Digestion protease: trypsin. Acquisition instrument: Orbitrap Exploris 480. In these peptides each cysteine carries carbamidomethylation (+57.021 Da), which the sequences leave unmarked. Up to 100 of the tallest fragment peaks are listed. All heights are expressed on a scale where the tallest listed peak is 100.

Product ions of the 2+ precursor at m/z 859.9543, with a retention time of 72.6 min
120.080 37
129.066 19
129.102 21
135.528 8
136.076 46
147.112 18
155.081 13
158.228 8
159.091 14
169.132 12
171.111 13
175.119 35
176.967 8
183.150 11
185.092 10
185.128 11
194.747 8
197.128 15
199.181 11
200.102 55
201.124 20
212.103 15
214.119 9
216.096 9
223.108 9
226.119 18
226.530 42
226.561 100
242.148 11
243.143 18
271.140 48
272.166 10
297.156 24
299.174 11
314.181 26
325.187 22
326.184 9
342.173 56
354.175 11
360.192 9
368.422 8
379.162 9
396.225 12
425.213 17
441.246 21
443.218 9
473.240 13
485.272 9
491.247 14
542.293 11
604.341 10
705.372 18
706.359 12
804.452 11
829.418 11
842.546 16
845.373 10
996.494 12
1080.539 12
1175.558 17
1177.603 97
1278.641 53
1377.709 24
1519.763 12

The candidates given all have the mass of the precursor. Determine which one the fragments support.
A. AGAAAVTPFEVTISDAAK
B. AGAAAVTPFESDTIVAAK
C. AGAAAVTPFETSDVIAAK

Best fit: A

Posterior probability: 99%
Fragment ions: 147.112 y1 | 491.247 y5 | 604.341 y6 | 705.372 y7 | 804.452 y8 | 1080.539 y10 | 1177.603 y11 | 1278.641 y12 | 1377.709 y13 | 129.066 b2 | 200.102 b3 | 271.140 b4 | 342.173 b5 | 441.246 b6 | 542.293 b7 | 129.102 y1-H2O | 201.124 y2-NH3 | 473.240 y5-H2O | 243.143 a4 | 314.181 a5 | 171.111 int. AV | 214.119 int. AAA | 242.148 int. AAV | 120.080 imm(F)